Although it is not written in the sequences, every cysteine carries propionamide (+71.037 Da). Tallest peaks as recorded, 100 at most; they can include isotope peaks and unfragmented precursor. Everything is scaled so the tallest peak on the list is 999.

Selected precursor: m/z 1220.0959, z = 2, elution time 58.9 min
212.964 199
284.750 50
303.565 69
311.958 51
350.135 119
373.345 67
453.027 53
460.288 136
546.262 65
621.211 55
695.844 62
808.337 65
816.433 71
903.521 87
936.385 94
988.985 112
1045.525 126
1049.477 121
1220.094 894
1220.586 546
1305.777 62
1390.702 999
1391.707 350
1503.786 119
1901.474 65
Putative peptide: YADLTEDQLPSCESLKDTIAR
Estimated confidence: fairly confident, 90%
Modifications: only the fixed ones | Chemical formula: C103H167N27O39S | Calculated mass: 2438.1635 Da | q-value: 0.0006 | Protein: Phosphoglycerate mutase 1 (PGAM1, Q3SZ62) | Location: 142-162 | Protein's organism: Bos taurus | Precursor neutral mass: 2438.177 Da | Order not shown by the fragments: Y1-D3, T5-D7, P10-E13, S14-D17, T18-R21
Peaks accounted for:
- 350.135: b3
- 460.288: y4
- 546.262: b5-18
- 808.337: b7
- 816.433: y14^2
- 903.521: y8
- 936.385: b8
- 988.985: y17^2
- 1045.525: y18^2
- 1049.477: b9
- 1220.094: precursor^2
- 1220.586: precursor^2+i
- 1390.702: y12
- 1391.707: y12+i
- 1503.786: y13

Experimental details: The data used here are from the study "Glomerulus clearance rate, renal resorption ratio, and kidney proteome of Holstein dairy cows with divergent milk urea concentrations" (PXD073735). The analysed material came from Bos taurus. Sample details: strain: German Holstein; material: kidney cortex and medulla; medium: total mixed ration, 15% crude protein. The peptides result from digestion with trypsin. Instrument | Q Exactive HF.